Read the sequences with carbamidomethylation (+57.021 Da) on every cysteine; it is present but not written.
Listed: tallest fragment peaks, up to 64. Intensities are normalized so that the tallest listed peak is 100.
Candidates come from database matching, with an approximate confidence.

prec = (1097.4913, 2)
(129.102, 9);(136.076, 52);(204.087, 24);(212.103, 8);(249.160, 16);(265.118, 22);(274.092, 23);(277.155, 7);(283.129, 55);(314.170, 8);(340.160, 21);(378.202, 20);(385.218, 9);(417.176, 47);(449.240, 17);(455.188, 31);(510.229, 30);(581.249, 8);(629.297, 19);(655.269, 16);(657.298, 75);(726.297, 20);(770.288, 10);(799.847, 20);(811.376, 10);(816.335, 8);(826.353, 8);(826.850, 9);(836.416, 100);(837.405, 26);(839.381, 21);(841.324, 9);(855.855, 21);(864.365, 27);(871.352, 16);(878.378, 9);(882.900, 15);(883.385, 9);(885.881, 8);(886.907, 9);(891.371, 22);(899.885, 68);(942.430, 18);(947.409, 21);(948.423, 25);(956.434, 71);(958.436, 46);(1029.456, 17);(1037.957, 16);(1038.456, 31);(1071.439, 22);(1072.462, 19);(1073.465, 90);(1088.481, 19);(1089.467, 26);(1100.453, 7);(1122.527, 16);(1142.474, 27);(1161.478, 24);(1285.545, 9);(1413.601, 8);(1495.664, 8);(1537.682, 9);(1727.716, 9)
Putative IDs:
#1 GSIHDFPGFDPNQDAEALYT	99%
Chemical formula: C98H136N24O34
Mass error: +1.4 ppm
Matched intensity: 60%
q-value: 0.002
From protein: Annexin A6 (ANXA6, P08133)
Protein positions: 12-31
Residues the ladder does not order: G1-D5, P7-G8, P11-A15
Peaks accounted for:
mz,ion
136.076,imm Y
212.103,int. PN
249.160,int. LY-CO
265.118,y2-H2O
277.155,int. LY
283.129,y2
314.170,int. EAL
340.160,int. PNQ
378.202,y3-H2O
417.176,int. DFPG
449.240,y4-H2O
455.188,int. DPNQ
510.229,b5
655.269,int. PNQDAE
657.298,b6
799.847,b15++
811.376,b8
855.855,b16-NH3++
864.365,b16++
891.371,b17-NH3++
899.885,b17++
956.434,b18++
958.436,b9
1029.456,b19-NH3++
1037.957,b19++
1038.456,b19++ 13C
1073.465,b10
1088.481,p-H2O++
1537.682,y14
1727.716,b16

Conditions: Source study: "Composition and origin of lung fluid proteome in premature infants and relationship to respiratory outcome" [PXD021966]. This sample is of Homo sapiens origin. The sample: material: tracheal aspirate; clinical group: intubated premature infant with lung injury. The protease used was trypsin. The fragmentation method was HCD, and the measurements were made on Q Exactive.